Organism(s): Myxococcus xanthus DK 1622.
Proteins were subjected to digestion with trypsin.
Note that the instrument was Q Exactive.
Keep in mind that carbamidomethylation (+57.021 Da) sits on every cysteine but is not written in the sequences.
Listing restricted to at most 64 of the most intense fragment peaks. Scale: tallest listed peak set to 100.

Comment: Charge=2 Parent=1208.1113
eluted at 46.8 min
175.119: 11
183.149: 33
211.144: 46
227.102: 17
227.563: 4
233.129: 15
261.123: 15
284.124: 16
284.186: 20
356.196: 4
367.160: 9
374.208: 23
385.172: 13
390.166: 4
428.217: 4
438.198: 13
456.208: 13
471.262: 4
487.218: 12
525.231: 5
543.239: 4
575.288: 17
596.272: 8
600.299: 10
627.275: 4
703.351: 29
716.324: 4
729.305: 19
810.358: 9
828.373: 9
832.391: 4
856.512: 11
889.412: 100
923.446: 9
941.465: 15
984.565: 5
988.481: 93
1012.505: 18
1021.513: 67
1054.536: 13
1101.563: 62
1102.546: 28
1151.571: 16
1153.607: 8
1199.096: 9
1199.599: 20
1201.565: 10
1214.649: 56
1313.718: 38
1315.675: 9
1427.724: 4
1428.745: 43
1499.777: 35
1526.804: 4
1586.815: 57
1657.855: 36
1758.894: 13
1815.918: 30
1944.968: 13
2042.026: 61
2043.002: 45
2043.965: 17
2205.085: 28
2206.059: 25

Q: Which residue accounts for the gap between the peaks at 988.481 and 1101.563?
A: Between the peaks lies a gap of 113.082, matching leucine or isoleucine (L/I), for which the residue mass is 113.084.

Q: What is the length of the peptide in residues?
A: Peptide length = 24 residues.

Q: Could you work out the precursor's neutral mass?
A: From (m/z − 1.00728) × 2 we get 2414.208 Da.

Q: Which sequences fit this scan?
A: LPYPEGTASADVLIVGEQGGTNAR
Confidence: 99%

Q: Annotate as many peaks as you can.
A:
  175.119 y1
  183.149 a2
  211.144 b2
  227.102 internal PE
  233.129 internal PY-CO
  261.123 internal PY
  284.124 internal PEG
  356.196 b3-H2O
  374.208 b3
  385.172 internal PEGT
  390.166 internal YPE
  456.208 internal PEGTA
  471.262 b4
  487.218 internal PYPE
  543.239 internal PEGTAS
  575.288 y6
  600.299 b5
  703.351 y7
  832.391 y8
  889.412 y9
  988.481 y10
  1012.505 y21-H2O++
  1021.513 y21++
  1101.563 y11
  1151.571 y23++
  1199.096 precursor-H2O++
  1199.599 precursor-NH3++
  1201.565 b12
  1214.649 y12
  1313.718 y13
  1427.724 b14
  1428.745 y14
  1499.777 y15
  1526.804 b15
  1586.815 y16
  1657.855 y17
  1758.894 y18
  1815.918 y19
  1944.968 y20
  2042.026 y21
  2205.085 y22